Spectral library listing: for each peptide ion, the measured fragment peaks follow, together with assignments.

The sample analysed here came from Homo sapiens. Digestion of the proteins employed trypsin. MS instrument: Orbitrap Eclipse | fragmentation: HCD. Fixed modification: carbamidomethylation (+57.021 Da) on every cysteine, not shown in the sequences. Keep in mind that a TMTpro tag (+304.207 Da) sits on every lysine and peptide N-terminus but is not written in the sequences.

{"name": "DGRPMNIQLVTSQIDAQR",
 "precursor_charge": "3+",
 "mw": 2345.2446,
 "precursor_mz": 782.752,
 "m_z": [964.510, 374.213, 1095.564, 964.008, 1094.058, 181.609, 175.118, 608.823, 1093.559, 665.365, 148.859, 918.459, 1087.055, 1017.527, 714.897, 148.865, 616.335, 420.240, 817.413, 987.023, 795.360, 1258.669, 148.854, 148.874, 1130.612, 1085.045, 765.422, 148.845, 451.318, 1110.566, 530.795, 148.850, 1093.058, 148.869, 1714.896, 872.964, 700.900, 1108.558, 148.879, 799.934, 343.143, 602.324, 148.836, 125.250, 200.102, 809.436, 1713.891, 1072.557, 1553.810, 594.824, 112.412, 1818.923, 357.199, 230.169, 864.466, 488.253, 148.888, 118.571, 489.241, 112.404, 1371.754, 1108.050, 935.499, 269.124],
 "y": [1000, 902, 633, 599, 464, 388, 334, 317, 294, 264, 254, 247, 224, 216, 210, 208, 177, 152, 149, 123, 122, 118, 114, 109, 106, 103, 98, 97, 94, 92, 91, 85, 85, 85, 82, 81, 79, 72, 71, 68, 67, 66, 60, 58, 58, 58, 58, 56, 56, 55, 55, 54, 53, 53, 51, 51, 51, 50, 50, 50, 49, 48, 48, 48],
 "label": ["y17++ iso1", "y3", "", "y17++", "", "", "y1", "b8++", "", "b9++", "", "y8", "", "y9", "b10++", "", "b3-NH3", "b1", "y7", "b15++", "", "y11", "", "", "y10", "", "b11++", "", "", "", "", "", "", "", "y15 iso1", "b13++", "", "", "", "b12-H2O++", "PMN internal", "y5", "", "", "AQ internal", "", "y15", "", "", "", "", "", "b4-NH3++", "", "", "b6++", "", "", "y4", "", "y12", "", "y16++", ""]}
Posterior probability: 99%

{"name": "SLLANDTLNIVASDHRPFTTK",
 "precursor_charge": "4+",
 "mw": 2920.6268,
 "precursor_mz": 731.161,
 "m_z": [1069.490, 451.318, 678.820, 136.075, 522.355, 595.850, 181.609, 159.091, 678.353, 760.352, 781.931, 120.080, 618.412, 593.392, 940.444, 548.370, 305.213, 607.317, 694.439, 895.494, 689.449, 230.169, 825.423, 404.281, 841.884, 505.329, 565.328, 284.138, 838.472, 175.118, 605.356, 559.317, 418.296, 181.615, 1050.535, 807.522, 1088.507, 897.532, 376.250, 256.143, 510.286, 233.179, 316.128, 868.419, 1018.479, 746.354, 621.306, 1019.566, 1384.612, 918.519, 658.384, 245.076, 299.101, 1255.562, 517.366, 446.234, 902.505, 459.763, 388.287, 628.288, 724.359, 1001.554, 339.680, 995.530],
 "y": [1000, 918, 909, 810, 776, 685, 663, 571, 529, 517, 503, 496, 464, 432, 400, 396, 327, 313, 308, 300, 298, 283, 243, 232, 205, 198, 187, 186, 185, 183, 177, 172, 165, 154, 146, 143, 142, 139, 137, 132, 132, 131, 130, 128, 126, 125, 121, 121, 119, 119, 118, 116, 115, 115, 112, 111, 107, 106, 106, 105, 103, 102, 101, 99],
 "label": ["", "y1", "", "", "", "y7++", "", "", "", "", "y11++", "F immonium", "b3", "", "", "", "tag ion", "", "", "y13++", "b4", "", "", "", "", "b2", "", "", "y12++", "", "", "y12+++", "", "", "", "", "", "y5", "", "", "", "", "", "", "", "", "", "b7", "", "b6", "", "", "", "", "", "", "", "", "", "", "", "b7-H2O", "", ""]}
Posterior probability: 99%

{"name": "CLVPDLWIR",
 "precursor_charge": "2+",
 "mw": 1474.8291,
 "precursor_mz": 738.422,
 "m_z": [587.365, 1320.715, 1315.698, 181.609, 1319.710, 677.395, 175.118, 799.444, 1318.707, 465.244, 889.474, 1317.703, 578.328, 159.091, 326.170, 136.075, 120.080, 1314.697, 213.086, 305.214, 230.170, 560.371, 1002.558, 512.249, 708.441, 782.418, 451.319, 300.170, 1011.595, 1246.667, 707.440, 288.202, 437.250, 271.176, 1303.692, 484.255, 418.298, 898.511, 272.175, 457.254, 1171.626, 376.251, 1298.667, 125.456, 112.599, 489.335, 685.365, 390.304, 649.402, 531.382, 118.766, 180.642, 871.506, 223.107, 221.128, 110.071, 587.401, 140.651, 1300.677, 625.334, 149.300, 118.800, 118.769, 112.597],
 "y": [1000, 465, 448, 378, 370, 361, 353, 251, 244, 235, 235, 210, 205, 186, 170, 165, 161, 146, 127, 124, 121, 121, 112, 108, 108, 104, 102, 101, 94, 90, 85, 81, 79, 78, 78, 77, 76, 71, 70, 70, 69, 67, 59, 58, 56, 56, 52, 51, 51, 50, 49, 49, 48, 47, 47, 47, 46, 46, 45, 45, 44, 44, 43, 43],
 "label": ["y4", "", "", "", "", "b3", "y1", "y6", "", "b1", "b5", "", "b2", "W immonium", "PDL internal", "", "", "", "PD internal", "tag ion", "", "", "b6", "PDLW internal", "", "y6-NH3", "", "LW internal", "y8", "", "", "y2", "a1", "y2-NH3", "", "", "", "y7", "LW-CO internal", "y3-NH3", "", "", "", "", "", "", "y5-NH3", "", "a3", "", "", "", "", "", "", "", "", "", "", "PDLWI internal", "", "", "", ""]}
Posterior probability: 99%

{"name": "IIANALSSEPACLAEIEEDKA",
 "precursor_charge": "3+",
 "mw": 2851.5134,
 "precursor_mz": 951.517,
 "m_z": [181.608, 181.615, 418.299, 787.499, 305.214, 329.128, 716.463, 394.254, 531.382, 602.420, 1203.692, 451.319, 901.588, 238.118, 811.285, 390.303, 230.170, 900.587, 766.426, 522.357, 358.735, 118.890, 987.613, 120.081, 1008.552, 583.321, 140.797, 112.634, 682.392, 112.614, 158.822, 118.756, 125.473, 246.127, 118.780, 1186.668, 112.716, 136.076, 895.470, 140.711, 112.611, 125.497, 140.699, 180.681, 180.698, 149.463, 274.122, 112.589, 954.455, 301.132, 223.123, 110.071, 125.513, 112.642, 186.124, 158.803, 1749.892, 223.274, 958.472, 365.750, 491.243, 169.213, 149.325, 388.287],
 "y": [1000, 484, 411, 398, 371, 299, 294, 274, 259, 207, 198, 164, 157, 150, 141, 137, 127, 124, 122, 121, 118, 112, 111, 110, 107, 106, 105, 102, 102, 101, 98, 98, 97, 96, 95, 93, 93, 92, 89, 88, 88, 86, 86, 85, 84, 83, 81, 80, 80, 80, 80, 79, 79, 79, 79, 79, 78, 77, 76, 76, 75, 75, 75, 75],
 "label": ["", "", "b1", "b5", "tag ion", "PAC internal", "b4", "", "b2", "b3", "b9", "", "", "", "", "a1", "", "b6", "y4", "y2", "", "", "b7", "", "y6", "", "", "", "", "", "", "", "", "", "", "b9-NH3", "", "", "y5", "", "", "", "", "", "", "", "", "", "", "", "", "", "", "", "", "", "", "", "", "", "", "", "", ""]}
Posterior probability: 99%

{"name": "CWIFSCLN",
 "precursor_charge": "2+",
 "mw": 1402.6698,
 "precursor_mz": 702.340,
 "m_z": [764.406, 651.322, 120.080, 465.244, 181.612, 911.474, 246.126, 736.411, 326.165, 1067.525, 980.496, 382.706, 312.167, 368.709, 623.328, 998.505, 246.144, 286.117, 635.348, 377.127, 229.117, 663.398, 248.069, 1130.542, 560.314, 159.091, 148.862, 451.319, 305.213, 1049.516, 404.282, 136.075, 270.144, 437.248, 274.121, 762.464, 253.129, 148.865, 883.483, 1158.527, 376.286, 230.169, 110.071, 517.365, 141.585, 651.280, 207.112, 175.118, 1140.522, 113.347, 148.858, 304.128, 150.294, 691.373, 181.605, 548.371, 235.118, 764.459, 194.620, 119.555, 235.107, 279.133, 748.415, 392.246],
 "y": [1000, 935, 392, 385, 371, 214, 181, 176, 172, 152, 147, 139, 139, 137, 133, 132, 129, 111, 107, 103, 83, 81, 80, 79, 74, 74, 71, 70, 68, 68, 67, 66, 61, 53, 52, 52, 52, 51, 47, 47, 47, 46, 46, 45, 45, 45, 45, 44, 44, 43, 42, 41, 41, 40, 40, 38, 38, 37, 37, 37, 37, 35, 34, 34],
 "label": ["b3", "b2", "F immonium", "b1", "", "b4", "CL-CO internal", "a3", "", "", "b5-H2O", "", "", "", "a2", "b5", "y2", "", "", "", "y2-NH3", "", "SC internal", "a6", "", "W immonium", "", "", "tag ion", "", "", "", "", "a1", "CL internal", "", "", "", "a4", "b6", "", "", "", "", "", "", "FS-CO internal", "", "b6-H2O", "", "", "", "", "", "", "", "", "", "", "", "FS internal", "", "", ""]}
Posterior probability: 99%

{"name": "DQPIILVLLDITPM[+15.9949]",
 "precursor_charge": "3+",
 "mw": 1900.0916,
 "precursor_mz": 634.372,
 "m_z": [263.106, 548.299, 758.435, 436.264, 379.722, 617.358, 365.724, 871.518, 376.282, 230.176, 323.180, 199.107, 166.053, 181.607, 420.241, 181.614, 492.806, 616.374, 984.602, 183.149, 364.153, 227.200, 120.081, 340.250, 342.202, 227.175, 563.308, 451.319, 213.159, 505.325, 1083.673, 185.164, 730.440, 199.180, 159.092, 309.181, 201.123, 326.244, 547.296, 441.178, 459.227, 215.139, 295.165, 330.165, 229.118, 425.241, 274.653, 441.270, 176.166, 118.753, 118.741, 535.314, 614.383, 149.279, 418.298, 125.435, 175.119, 112.571, 112.586, 180.629, 443.250, 118.744, 125.441, 458.223],
 "y": [1000, 729, 423, 365, 355, 326, 307, 301, 241, 226, 216, 196, 180, 173, 171, 166, 153, 136, 127, 123, 87, 80, 77, 72, 71, 71, 70, 58, 57, 56, 52, 52, 51, 50, 46, 44, 44, 42, 41, 40, 39, 38, 37, 37, 33, 33, 33, 33, 32, 31, 31, 31, 31, 31, 30, 28, 28, 27, 27, 27, 27, 27, 27, 26],
 "label": ["y2", "b2", "b4", "", "", "a3", "", "b5", "", "", "", "y2-CH4SO", "y1", "", "b1", "", "", "", "b6", "", "y3", "", "", "", "LLD internal", "II internal", "", "", "LV internal", "", "b7", "LV-CO internal", "a4", "II-CO internal", "", "", "LD-CO internal", "ILV internal", "", "", "y4-H2O", "IT internal", "", "DIT internal", "LD internal", "", "", "VLLD internal", "", "", "", "", "", "", "", "", "", "", "", "", "LDIT internal", "", "", ""]}
Posterior probability: 99%